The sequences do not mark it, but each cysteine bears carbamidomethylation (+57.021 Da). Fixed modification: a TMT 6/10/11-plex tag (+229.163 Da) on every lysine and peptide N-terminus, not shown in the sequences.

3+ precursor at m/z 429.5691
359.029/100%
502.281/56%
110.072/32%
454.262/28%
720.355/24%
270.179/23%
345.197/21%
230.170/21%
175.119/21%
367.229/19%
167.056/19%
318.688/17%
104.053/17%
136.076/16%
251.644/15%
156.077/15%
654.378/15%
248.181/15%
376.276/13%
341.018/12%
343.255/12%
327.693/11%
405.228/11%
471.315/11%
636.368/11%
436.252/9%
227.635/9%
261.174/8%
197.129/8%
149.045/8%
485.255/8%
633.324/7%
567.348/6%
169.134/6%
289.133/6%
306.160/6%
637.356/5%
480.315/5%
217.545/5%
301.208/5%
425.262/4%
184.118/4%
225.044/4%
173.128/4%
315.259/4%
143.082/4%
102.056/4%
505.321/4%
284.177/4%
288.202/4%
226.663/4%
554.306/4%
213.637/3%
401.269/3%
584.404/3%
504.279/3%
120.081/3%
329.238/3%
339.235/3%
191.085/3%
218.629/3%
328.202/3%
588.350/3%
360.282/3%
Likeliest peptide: HSISMPVMR - 99%
Modifications: only the fixed ones
Molecular formula: C52[13C]4H96N15[15N]O14S2
Theoretical neutral mass: 1285.6838 Da
Mass error: +1.3 ppm
Backbone bonds with an ion: 8 of 8
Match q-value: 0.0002
Taxon: Rattus norvegicus
Assignments:
359.029/100% ?
502.281/56% y4
110.072/32% immonium H
454.262/28% b2
720.355/24% y6
270.179/23% ?
345.197/21% ?
230.170/21% whole tag
175.119/21% y1
367.229/19% b1
167.056/19% ?
318.688/17% b4-H2O²⁺
104.053/17% immonium M
136.076/16% ?
251.644/15% y4²⁺
156.077/15% ?
654.378/15% b4
248.181/15% ?
376.276/13% ?
341.018/12% ?
343.255/12% ?
327.693/11% b4²⁺
405.228/11% y3
471.315/11% ?
636.368/11% b4-H2O
436.252/9% b2-H2O
227.635/9% b2²⁺
261.174/8% ?
197.129/8% internal PV
149.045/8% ?
485.255/8% y4-NH3
633.324/7% y5
567.348/6% b3
169.134/6% internal PV-CO
289.133/6% y2-NH3
306.160/6% y2
637.356/5% ?
480.315/5% ?
217.545/5% ?
301.208/5% ?
425.262/4% ?
184.118/4% b1²⁺
225.044/4% ?
173.128/4% ?
315.259/4% ?
143.082/4% ?
102.056/4% ?
505.321/4% ?
284.177/4% b3²⁺
288.202/4% ?
226.663/4% ?
554.306/4% ?
213.637/3% ?
401.269/3% ?
584.404/3% ?
504.279/3% ?
120.081/3% ?
329.238/3% ?
339.235/3% a1
191.085/3% ?
218.629/3% b2-H2O²⁺
328.202/3% ?
588.350/3% ?
360.282/3% ?

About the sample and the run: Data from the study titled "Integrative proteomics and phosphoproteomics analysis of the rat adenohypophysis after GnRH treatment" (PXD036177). The sample was sourced from Rattus norvegicus. Digested with trypsin. Run on Q Exactive HF, fragmented with HCD.